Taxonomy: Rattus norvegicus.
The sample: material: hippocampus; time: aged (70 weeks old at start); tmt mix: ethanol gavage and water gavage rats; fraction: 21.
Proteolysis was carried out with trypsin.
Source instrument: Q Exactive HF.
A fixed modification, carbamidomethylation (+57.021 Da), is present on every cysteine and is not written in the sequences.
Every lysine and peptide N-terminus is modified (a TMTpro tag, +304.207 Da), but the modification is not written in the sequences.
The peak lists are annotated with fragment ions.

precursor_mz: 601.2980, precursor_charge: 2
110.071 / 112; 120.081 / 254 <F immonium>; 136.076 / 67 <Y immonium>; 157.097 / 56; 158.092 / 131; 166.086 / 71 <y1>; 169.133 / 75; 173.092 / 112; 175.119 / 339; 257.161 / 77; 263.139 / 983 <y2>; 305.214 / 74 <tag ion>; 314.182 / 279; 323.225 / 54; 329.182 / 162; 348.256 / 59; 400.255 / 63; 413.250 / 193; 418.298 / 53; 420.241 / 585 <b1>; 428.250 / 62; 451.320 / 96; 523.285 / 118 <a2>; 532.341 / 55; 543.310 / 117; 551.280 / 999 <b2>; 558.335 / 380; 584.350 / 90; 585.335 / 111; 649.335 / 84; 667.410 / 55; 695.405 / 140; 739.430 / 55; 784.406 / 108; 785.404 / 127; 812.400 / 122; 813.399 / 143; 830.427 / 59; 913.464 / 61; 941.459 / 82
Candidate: DMPYQPF
Assignment confidence: 90%
Error: +0.4 ppm
Matched intensity: 46%
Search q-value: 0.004
Termini: one end was not made by the enzyme